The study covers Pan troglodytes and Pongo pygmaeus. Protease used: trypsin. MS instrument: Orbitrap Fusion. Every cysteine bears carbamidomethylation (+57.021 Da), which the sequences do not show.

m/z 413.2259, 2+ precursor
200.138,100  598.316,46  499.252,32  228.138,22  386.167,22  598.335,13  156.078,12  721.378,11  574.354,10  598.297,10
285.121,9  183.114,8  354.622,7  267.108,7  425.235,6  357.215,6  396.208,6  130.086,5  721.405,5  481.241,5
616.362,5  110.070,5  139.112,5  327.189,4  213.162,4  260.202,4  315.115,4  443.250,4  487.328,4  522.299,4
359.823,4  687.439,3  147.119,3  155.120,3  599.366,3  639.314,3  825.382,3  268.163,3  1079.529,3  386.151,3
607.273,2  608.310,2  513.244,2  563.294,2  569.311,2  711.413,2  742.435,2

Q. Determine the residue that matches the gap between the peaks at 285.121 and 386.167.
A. Taking the difference yields 101.046, in agreement with threonine (T), residue mass 101.048.

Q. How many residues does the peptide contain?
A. It contains 7 residues.

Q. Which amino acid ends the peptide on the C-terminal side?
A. That is histidine (H).

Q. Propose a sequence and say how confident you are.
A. NIVITEH (confidence 99%)

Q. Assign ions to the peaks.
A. y1 = 156.078, y2 = 285.121, y3 = 386.167, y4 = 499.252, y5 = 598.316, y6 = 711.413, b2 = 228.138, y2-H2O = 267.108, y4-H2O = 481.241, a2 = 200.138, int(IV) = 213.162, int(VITE) = 443.250, imm(H) = 110.070

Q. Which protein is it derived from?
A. Semenogelin-2 (SEMG2, P0C7A5, Pongo pygmaeus), residues 554 to 560; the same sequence is also encoded elsewhere (other genes: 3).